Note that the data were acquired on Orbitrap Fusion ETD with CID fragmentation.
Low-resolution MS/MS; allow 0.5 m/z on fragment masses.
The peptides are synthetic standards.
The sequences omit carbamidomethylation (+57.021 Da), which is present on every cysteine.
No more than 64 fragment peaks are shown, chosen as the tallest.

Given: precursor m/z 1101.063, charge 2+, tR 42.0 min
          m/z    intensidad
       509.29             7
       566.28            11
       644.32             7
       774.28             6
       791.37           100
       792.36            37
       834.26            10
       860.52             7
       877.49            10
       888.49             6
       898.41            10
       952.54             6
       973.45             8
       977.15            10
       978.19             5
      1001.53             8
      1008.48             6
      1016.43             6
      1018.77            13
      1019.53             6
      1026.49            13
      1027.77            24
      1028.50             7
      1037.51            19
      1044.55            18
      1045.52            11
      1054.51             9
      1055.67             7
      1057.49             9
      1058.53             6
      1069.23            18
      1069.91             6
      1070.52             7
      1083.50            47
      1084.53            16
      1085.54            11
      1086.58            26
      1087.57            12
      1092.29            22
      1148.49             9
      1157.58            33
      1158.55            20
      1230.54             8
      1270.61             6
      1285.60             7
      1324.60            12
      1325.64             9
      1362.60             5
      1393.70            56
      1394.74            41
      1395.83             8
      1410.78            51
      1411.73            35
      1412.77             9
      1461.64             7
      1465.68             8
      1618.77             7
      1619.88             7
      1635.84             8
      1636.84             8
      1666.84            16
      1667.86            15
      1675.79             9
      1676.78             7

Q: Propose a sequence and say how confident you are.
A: QGLQVLTHPEPPLPQGPYTE
Conf.: secure

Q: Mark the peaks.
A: 566.28 y5; 791.37 y7 +PQ; 1001.53 y9 +PL; 1324.60 y12 +PEP; 1461.64 y13 +H; 1675.79 y15 +LT; 1008.48 y18(2+) +LQV; 1037.51 y19(2+) +G; 877.49 b8; 1410.78 b13; 1635.84 b15 +PQ; 977.15 b18(2+) +GPY; 1027.77 b19(2+) +T; 774.28 y7-NH3; 860.52 b8-NH3; 1086.58 b10-NH3; 1393.70 b13-NH3; 1618.77 b15-NH3; 1092.29 parent-H2O(2+); 792.36 y7 M+1; 1087.57 b10-NH3 M+1; 1325.64 y12 M+1; 1394.74 b13-NH3 M+1; 1411.73 b13 M+1; 1619.88 b15-NH3 M+1; 1636.84 b15 M+1; 1676.78 y15 M+1

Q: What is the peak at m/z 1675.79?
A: m/z 1675.79 is assigned as y15, that is, the last 15 residues (LTHPEPPLPQGPYTE), charge 1+.

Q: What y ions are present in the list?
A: y5, y7, y9, y12, y13, y15, y18 and y19.

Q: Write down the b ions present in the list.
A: b8, b13, b15, b18 and b19.